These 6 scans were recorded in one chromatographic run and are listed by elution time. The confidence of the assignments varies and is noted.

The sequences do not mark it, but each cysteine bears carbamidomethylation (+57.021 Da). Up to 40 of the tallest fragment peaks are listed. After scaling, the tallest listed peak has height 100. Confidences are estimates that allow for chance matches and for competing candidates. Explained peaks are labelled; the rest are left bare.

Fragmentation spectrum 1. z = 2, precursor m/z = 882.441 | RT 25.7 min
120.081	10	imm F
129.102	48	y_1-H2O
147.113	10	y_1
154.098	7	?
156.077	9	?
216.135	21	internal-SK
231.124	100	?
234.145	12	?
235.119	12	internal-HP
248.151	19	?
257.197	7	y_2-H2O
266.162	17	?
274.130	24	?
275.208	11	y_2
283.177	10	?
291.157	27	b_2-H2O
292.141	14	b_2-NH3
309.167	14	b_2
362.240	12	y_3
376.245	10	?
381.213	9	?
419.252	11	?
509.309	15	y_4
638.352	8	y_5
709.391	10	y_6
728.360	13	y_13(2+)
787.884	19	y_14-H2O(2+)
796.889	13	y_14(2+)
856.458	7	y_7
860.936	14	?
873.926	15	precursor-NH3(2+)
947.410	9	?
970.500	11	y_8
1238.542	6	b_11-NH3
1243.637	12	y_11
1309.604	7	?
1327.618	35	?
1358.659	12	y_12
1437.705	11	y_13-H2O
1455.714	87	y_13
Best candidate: [Carbamyl]-KHPDSSVNFAEFSKK (99%)
PTMs: carbamylation on the N-terminus
Formula: C78H118N22O25
Observed mass: 1762.867 Da

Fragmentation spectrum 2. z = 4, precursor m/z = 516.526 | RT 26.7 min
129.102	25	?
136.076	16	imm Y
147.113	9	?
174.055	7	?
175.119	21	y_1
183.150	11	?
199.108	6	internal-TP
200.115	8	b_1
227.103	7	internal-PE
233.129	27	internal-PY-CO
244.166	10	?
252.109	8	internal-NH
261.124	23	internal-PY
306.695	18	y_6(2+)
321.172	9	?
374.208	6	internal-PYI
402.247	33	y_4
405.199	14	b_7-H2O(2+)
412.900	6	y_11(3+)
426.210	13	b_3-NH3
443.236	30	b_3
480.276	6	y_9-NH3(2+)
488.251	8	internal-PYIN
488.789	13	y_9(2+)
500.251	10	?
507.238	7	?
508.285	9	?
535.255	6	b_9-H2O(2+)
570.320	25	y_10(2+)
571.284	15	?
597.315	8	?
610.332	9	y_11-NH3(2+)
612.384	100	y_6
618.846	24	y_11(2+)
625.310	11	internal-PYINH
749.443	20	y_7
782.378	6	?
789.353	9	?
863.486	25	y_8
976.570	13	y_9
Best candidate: [Carbamyl]-RKDPEGTPYINHPIGVAR (99%)
PTMs: carbamylation on the N-terminus
Formula: C90H143N29O27
Observed mass: 2062.075 Da

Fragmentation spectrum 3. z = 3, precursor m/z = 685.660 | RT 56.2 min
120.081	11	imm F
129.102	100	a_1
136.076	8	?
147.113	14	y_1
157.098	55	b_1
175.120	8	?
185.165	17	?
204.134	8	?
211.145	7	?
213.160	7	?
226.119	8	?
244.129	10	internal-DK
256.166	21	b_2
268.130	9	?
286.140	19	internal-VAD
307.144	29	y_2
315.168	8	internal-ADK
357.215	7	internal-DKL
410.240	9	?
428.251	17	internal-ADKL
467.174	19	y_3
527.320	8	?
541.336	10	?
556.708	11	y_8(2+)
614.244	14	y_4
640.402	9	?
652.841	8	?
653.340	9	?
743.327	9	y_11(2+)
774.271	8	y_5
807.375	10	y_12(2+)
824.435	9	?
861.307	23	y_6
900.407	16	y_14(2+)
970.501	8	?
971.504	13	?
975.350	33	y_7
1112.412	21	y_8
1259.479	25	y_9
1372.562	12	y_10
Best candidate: [Carbamyl]-LVADKLIFHNSCFCCK (99%)
PTMs: carbamylation on the N-terminus
Formula: C89H139N25O25S3
Observed mass: 2053.958 Da

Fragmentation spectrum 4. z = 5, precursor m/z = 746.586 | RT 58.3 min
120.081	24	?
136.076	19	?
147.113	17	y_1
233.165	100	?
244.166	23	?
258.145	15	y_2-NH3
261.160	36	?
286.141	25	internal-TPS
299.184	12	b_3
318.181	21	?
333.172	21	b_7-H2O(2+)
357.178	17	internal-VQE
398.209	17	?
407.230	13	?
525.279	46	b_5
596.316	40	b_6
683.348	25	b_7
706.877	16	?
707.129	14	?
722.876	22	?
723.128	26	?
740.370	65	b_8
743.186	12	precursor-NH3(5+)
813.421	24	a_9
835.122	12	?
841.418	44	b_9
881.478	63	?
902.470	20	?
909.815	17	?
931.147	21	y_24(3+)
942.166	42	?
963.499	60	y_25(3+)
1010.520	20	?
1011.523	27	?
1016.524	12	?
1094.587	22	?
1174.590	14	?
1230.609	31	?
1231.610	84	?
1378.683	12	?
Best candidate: RAAPEASGTPSSDAVSRLEEEM[Oxidation]RKLQATVQELQK (60%); alternatively something unlisted (40%)
Observed mass: 3727.894 Da

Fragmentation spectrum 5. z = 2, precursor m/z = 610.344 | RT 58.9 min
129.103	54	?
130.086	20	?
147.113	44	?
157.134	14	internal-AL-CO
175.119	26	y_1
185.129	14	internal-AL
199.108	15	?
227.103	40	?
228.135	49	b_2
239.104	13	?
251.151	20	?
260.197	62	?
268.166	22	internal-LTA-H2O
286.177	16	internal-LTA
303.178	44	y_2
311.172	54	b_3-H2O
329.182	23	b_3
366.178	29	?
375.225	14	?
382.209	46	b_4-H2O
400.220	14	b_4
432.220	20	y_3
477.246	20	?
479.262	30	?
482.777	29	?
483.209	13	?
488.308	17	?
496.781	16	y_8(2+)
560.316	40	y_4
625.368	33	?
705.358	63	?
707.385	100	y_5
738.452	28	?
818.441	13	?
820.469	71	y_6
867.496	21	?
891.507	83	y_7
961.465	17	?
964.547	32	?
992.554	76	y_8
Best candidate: [Carbamyl]-ALTALFKEQR (99%)
PTMs: carbamylation on the N-terminus
Formula: C54H90N16O16
Observed mass: 1218.673 Da

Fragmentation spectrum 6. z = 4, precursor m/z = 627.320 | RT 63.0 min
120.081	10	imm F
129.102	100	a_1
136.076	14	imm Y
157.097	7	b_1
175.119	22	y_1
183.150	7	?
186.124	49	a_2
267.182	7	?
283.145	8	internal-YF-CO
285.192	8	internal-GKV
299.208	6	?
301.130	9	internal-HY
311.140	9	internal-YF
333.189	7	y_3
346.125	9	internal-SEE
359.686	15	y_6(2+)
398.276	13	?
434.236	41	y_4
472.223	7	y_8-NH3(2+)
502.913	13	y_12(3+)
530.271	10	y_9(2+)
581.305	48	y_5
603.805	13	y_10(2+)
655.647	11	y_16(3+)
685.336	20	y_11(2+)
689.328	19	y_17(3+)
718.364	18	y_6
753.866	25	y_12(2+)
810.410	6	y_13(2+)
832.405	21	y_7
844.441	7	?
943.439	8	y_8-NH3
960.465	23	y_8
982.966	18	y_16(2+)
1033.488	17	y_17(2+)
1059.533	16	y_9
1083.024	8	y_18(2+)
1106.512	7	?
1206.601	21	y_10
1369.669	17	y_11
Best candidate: [Carbamyl]-IGKVTSEELHYFVQNHFTSAR (99%)
PTMs: carbamylation on the N-terminus
Formula: C112H168N32O34
Observed mass: 2505.251 Da

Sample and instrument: Species of origin: Homo sapiens. Conditions of this sample: clinical group: histologically normal; time: adult; material: natural killer cells; extract: basic reversed-phase peptide fractionation; method: basic reversed-phase fractionation, LTQ Orbitrap Elite; fraction: 28. Proteolysis was carried out with trypsin. Tandem mass spectra were obtained by HCD.